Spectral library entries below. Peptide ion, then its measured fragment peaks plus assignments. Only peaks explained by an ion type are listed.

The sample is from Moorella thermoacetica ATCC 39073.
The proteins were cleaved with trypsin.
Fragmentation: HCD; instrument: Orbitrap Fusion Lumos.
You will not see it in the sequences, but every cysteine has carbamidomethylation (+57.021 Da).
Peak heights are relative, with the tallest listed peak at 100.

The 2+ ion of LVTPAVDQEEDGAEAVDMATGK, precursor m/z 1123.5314
129.102 10 y1-H2O
141.102 25 PA-CO internal
147.113 15 y1
169.097 73 PA internal
171.113 11 AV internal
185.165 52 a2
186.124 11 y2-H2O
199.107 19 TP internal
201.124 13 VT internal
204.134 40 y2
213.160 60 b2
244.093 12 DQ internal
252.133 10 TPA-H2O internal
258.108 8 QE internal
268.166 60 PAV internal
270.146 48 TPA internal
286.141 7 AVD internal
305.182 74 y3
314.208 28 b3
358.213 7 y4-H2O
373.137 17 DQE internal
376.219 55 y4
383.192 86 PAVD internal
464.288 9 b5-H2O
482.297 20 b5
502.180 11 DQEE internal
507.260 65 y5
511.251 23 PAVDQ internal
563.355 11 b6-H2O
581.368 15 b6
604.273 11 y6-H2O
622.286 100 y6
640.293 27 PAVDQE internal
721.356 29 y7
792.395 44 y8
921.430 24 y9
958.416 15 y19-NH3++
966.932 46 y19++
992.477 24 y10
1017.449 11 y20++
1031.486 6 y11-H2O
1049.496 96 y11
1146.513 12 y12-H2O
1147.490 6 y12-NH3
1164.516 96 y12
1275.547 20 y13-H2O
1293.563 58 y13
1404.601 13 y14-H2O
1422.608 36 y14
1533.630 24 y15-NH3
1550.663 19 y15
1665.697 52 y16
1764.770 14 y17
Estimated confidence: high, 99%